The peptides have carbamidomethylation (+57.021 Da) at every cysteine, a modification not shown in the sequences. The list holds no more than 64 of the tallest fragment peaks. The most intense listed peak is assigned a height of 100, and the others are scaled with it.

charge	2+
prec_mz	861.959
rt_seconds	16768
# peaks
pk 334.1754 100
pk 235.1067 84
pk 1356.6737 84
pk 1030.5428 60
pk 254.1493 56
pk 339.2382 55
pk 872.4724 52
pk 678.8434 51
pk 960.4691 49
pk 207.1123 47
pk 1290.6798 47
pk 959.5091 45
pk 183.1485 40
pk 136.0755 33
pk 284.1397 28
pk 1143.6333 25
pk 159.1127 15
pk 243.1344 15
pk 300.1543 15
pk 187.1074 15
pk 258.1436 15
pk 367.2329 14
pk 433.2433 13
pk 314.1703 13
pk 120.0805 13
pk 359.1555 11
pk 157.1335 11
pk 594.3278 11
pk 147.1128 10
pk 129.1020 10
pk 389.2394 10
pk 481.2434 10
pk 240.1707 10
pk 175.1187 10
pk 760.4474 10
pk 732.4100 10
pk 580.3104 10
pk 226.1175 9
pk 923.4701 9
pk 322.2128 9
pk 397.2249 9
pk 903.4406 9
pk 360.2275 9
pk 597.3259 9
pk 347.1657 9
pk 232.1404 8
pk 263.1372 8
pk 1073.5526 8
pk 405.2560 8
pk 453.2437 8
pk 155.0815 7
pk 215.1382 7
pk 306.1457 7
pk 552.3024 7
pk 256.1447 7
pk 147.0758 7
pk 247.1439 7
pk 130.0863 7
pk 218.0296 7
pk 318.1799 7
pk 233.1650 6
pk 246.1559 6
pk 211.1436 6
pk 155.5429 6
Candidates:
1. VGPLPWLGPQTDDSIK	90%
Calculated monoisotopic mass: 1721.8988 Da | Matched intensity: 28% | Cleavages seen: 6 of 15 | Protein: Ferrochelatase (TRIADDRAFT_50124, B3RU18) | Location: 232-247 | Residues whose order the peaks leave open: V1-P3, P5-W6, P9-I15
Interpreted peaks: [(1356.67, "y12"), (254.15, "b3"), (339.24, "a4"), (678.84, "y12++"), (960.47, "y9"), (367.23, "b4"), (147.11, "y1"), (129.10, "a2"), (397.22, "LPW internal"), (903.44, "y8"), (1073.55, "y10"), (130.09, "y1-NH3")]

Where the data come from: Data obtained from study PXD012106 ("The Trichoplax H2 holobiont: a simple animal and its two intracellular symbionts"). The sample was sourced from Trichoplax sp. H2. Sample details: material: whole animals. Digestion protease: trypsin. Spectra were recorded on Q Exactive using HCD fragmentation.